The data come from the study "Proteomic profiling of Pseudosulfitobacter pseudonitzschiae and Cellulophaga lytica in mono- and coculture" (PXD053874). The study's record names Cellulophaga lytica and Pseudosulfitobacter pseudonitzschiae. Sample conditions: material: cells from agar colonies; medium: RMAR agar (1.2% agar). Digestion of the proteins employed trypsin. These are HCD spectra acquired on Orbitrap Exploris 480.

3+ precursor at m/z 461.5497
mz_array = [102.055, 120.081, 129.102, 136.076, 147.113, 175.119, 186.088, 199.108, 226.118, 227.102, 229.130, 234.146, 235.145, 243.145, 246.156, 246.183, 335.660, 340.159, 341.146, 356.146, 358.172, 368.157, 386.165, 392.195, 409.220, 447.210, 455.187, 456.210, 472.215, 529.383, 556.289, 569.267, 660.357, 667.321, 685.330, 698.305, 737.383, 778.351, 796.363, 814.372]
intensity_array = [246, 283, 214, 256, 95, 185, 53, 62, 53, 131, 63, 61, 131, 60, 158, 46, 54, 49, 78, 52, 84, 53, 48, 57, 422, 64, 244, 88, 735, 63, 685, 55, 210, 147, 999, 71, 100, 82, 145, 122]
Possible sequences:
* NKDNPEEFYAR: confident
Modified residues: none
Calculated monoisotopic mass: 1381.6262 Da
Share of listed intensity explained: 81%
Bond coverage: 9 of 10
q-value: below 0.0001
Protein match: DUF493 domain-containing protein (Celly_3176, F0REH8)
Taxon: Cellulophaga lytica
Measured neutral mass: 1381.627 Da
Order not fixed by the main ion series: N1-K2
Fragment assignments:
imm. E 102.06
imm. F 120.08
imm. Y 136.08
y1 175.12
PE-CO internal 199.11
b2-NH3 226.12
PE internal 227.10
y2-NH3 229.13
b2 243.15
y2 246.16
b3-H2O 340.16
b3-NH3 341.15
PEE internal 356.15
b3 358.17
y3-NH3 392.20
y3 409.22
y7-H2O²⁺ 447.21
b4-NH3 455.19
b4 472.22
y4 556.29
b5 569.27
y5-H2O 667.32
y5 685.33
b6 698.31
y6-H2O 796.36
y6 814.37